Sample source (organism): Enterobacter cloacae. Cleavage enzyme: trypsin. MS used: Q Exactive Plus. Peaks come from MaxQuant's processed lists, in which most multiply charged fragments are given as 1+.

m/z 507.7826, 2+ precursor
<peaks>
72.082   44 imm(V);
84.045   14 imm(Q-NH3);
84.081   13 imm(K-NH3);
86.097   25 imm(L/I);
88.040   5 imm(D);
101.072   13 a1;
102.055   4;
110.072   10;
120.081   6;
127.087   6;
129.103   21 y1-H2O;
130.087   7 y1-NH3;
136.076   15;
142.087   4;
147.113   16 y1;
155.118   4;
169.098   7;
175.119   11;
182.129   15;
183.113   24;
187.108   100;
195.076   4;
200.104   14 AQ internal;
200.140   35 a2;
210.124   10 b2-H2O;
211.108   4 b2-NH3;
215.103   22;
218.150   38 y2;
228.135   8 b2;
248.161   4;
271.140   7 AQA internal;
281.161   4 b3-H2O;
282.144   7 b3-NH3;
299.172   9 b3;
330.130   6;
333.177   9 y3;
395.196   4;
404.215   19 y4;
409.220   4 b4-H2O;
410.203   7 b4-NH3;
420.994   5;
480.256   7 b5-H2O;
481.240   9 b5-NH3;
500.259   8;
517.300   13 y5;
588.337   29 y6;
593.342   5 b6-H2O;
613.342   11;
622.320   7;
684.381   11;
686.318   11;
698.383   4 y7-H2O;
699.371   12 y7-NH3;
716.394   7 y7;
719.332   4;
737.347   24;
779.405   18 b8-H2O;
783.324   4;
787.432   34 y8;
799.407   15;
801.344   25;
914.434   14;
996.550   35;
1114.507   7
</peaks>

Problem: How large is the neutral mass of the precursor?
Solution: 1013.551 Da, where the mass equals 2 times (m/z − 1.00728).

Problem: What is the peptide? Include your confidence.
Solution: QVAQAIADAK [very high]

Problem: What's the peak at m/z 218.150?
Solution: Peak at m/z 218.150, assigned y2: the last 2 residues (AK), charge 1+.

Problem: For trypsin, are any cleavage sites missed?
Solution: Count: 0.